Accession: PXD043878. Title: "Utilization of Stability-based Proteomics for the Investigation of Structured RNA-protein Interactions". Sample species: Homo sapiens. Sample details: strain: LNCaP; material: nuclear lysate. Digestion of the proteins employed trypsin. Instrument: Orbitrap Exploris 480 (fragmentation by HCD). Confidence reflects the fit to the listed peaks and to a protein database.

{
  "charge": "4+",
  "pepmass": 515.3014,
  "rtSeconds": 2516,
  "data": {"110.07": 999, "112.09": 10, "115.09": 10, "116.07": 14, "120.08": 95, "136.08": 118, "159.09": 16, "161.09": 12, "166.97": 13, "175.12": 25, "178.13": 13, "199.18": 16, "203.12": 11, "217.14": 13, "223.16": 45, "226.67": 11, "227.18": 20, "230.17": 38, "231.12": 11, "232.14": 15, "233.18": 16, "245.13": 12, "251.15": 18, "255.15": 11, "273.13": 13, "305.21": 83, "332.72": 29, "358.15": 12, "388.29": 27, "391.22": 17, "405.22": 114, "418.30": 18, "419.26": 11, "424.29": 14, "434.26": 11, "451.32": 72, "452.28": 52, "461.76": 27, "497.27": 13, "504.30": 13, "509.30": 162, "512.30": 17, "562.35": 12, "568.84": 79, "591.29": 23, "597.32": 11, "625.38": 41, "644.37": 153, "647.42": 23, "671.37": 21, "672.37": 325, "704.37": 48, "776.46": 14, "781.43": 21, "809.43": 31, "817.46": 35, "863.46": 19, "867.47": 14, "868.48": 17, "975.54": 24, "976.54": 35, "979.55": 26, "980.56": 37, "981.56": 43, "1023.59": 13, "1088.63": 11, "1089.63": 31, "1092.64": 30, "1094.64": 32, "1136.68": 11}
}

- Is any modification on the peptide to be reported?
  Yes. Reportable: a TMTpro tag on the N-terminus and a TMTpro tag on K12.

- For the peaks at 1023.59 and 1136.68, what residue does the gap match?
  The step is 113.09; leucine or isoleucine (L/I) has residue mass 113.08 and matches it.

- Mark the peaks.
  451.32 y1, 332.72 y3++, 1023.59 y6, 512.30 y6++, 1136.68 y7, 568.84 y7++, 625.38 y8++, 452.28 b1, 509.30 b2, 672.37 b3, 809.43 b4, 405.22 b4++, 461.76 b5++, 647.42 y3-NH3, 776.46 y4-NH3, 424.29 a1, 644.37 a3, 781.43 a4, 199.18 II-CO internal, 203.12 MV-CO internal, 217.14 IM-CO internal, 223.16 HI-CO internal, 227.18 II internal, 231.12 MV internal, 245.13 IM internal, 251.15 HI internal, 358.15 GYH internal, 110.07 immonium H, 112.09 immonium R-NH3, 120.08 immonium F, 136.08 immonium Y, 305.21 tag ion

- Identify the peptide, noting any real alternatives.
  [+304.2071]-FGYHIIMVEGRK[+304.2071]
Probability correct: 99%
Alternative assignments: none close

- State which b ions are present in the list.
  b1, b2, b3, b4 and b5.

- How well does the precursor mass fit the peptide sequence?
  The theoretical m/z is 515.3008, which gives an error of +1.1 ppm.